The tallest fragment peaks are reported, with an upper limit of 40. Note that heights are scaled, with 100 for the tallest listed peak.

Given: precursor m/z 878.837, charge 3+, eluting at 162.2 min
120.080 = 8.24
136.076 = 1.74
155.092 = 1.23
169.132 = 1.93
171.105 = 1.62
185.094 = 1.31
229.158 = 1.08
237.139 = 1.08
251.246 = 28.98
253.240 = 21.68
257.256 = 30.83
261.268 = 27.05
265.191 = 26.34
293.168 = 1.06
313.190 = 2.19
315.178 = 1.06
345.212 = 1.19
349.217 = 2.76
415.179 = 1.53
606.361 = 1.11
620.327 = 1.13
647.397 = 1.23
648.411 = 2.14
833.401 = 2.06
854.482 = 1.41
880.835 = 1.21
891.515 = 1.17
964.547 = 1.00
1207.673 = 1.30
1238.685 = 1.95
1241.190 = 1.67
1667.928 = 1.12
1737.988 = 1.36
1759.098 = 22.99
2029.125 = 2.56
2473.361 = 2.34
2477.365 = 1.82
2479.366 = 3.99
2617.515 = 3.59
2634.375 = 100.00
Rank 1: [TMTpro]-MAVTFIGNSTAIQELFK[TMTpro]R
Chance of being right: 60%
Neutral mass: 2633.489 Da
Identified fragments: 120.080 imm(F); 2029.125 y15; 854.482 b5; 1667.928 y12; 606.361 b3; 964.547 y14^2+

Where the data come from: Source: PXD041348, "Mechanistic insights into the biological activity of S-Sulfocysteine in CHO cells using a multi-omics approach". Taxonomy: Cricetulus griseus. Sample details: run type: fraction series; strain: CHO-K1 GS; material: cells; extract: tryptic peptides, high pH reversed-phase fraction; fraction: fraction 4. The sample was digested using trypsin. The instrument in this experiment was timsTOF Pro.